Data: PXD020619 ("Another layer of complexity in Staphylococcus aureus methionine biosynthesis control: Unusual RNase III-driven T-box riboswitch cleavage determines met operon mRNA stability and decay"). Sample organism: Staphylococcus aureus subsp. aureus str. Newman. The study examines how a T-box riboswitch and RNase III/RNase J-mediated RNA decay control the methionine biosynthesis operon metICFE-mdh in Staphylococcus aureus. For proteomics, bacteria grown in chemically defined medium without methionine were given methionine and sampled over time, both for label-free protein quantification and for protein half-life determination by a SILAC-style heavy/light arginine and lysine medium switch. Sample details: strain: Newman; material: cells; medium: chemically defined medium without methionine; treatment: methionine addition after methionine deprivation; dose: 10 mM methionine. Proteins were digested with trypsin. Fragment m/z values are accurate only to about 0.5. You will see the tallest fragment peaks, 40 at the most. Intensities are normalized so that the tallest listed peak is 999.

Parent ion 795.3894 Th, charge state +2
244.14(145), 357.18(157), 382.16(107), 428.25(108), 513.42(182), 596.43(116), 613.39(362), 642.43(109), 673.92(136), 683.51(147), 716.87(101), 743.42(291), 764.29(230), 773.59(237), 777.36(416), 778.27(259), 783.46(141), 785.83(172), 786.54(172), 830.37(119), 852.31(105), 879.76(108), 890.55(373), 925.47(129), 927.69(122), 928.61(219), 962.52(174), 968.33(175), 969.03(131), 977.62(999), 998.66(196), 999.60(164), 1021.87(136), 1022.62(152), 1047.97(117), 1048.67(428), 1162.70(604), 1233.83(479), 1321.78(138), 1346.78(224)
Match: DQIANASFTEMLNK(+8)
Chance of being right: 0.99
Other contenders: none close
Modified residues: a heavy SILAC label on K14; Formula: C61[13C]6H108N16[15N]2O24S; Theoretical neutral mass: 1588.7647 Da; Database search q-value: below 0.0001; Precursor neutral mass: 1588.764 Da; Order taken from the database: D1-Q2, M11-L12, N13-K14
Fragment matches:
  244.14 b2
  357.18 b3
  428.25 b4
  513.42 y4
  596.43 b6-NH3
  613.39 b6
  642.43 y5
  673.92 y12 2+
  743.42 y6
  786.54 precursor-H2O 2+
  830.37 b8-NH3
  890.55 y7
  977.62 y8
  1048.67 y9
  1162.70 y10
  1233.83 y11
  1321.78 b12
  1346.78 y12